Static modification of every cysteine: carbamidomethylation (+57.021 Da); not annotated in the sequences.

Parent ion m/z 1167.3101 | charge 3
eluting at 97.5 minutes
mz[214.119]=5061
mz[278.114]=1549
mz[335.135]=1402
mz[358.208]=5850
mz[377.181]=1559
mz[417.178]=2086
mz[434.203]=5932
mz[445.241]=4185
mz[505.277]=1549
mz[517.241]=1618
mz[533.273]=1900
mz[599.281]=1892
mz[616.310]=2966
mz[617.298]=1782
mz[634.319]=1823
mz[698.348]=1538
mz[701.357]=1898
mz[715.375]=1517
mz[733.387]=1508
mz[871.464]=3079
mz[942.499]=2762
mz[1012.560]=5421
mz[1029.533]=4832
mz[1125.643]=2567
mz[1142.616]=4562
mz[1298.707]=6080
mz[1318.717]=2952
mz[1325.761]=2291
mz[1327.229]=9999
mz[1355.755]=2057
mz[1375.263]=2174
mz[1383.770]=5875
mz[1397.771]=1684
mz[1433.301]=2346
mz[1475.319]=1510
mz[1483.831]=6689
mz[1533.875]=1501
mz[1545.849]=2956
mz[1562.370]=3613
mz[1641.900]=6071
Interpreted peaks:
m/z 214.119: b2
m/z 278.114: int(NY)
m/z 335.135: int(NYG)
m/z 358.208: y3
m/z 377.181: b3
m/z 417.178: b4-NH3
m/z 434.203: b4
m/z 445.241: y4
m/z 505.277: a5
m/z 533.273: b5
m/z 616.310: b6-H2O
m/z 617.298: b6-NH3
m/z 634.319: b6
m/z 701.357: y7
m/z 715.375: b7-H2O
m/z 733.387: b7
m/z 871.464: y9
m/z 942.499: y10
m/z 1029.533: y11
m/z 1142.616: y12
m/z 1298.707: y14
m/z 1375.263: y27-H2O^2
m/z 1397.771: y15
m/z 1475.319: y29-H2O^2
m/z 1483.831: b29-H2O^2
m/z 1533.875: y30^2
m/z 1562.370: y31^2
m/z 1641.900: y17
Candidate peptides:
* VNYGVTVLPTFKGQPSK[Trimethyl]PFVGVLSAGINAASPNK (20%)
* VNYGVTVLPTFK[Trimethyl]GQPSKPFVGVLSAGINAASPNK (20%)
Positional isomers that this scan does not fully resolve.

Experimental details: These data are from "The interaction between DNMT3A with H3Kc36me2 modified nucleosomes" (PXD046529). Organism: Homo sapiens. Recorded for this sample: material: recombinant DNMT3A1 (1-427) in complex with H3Kc36me2 nucleosomes; treatment: EDC/sulfo-NHS cross-linking; extract: gel bands above DNMT3A1 1-427, tryptic digest. The protein sample was treated with trypsin for digestion. The measurements were made on Orbitrap Fusion Lumos.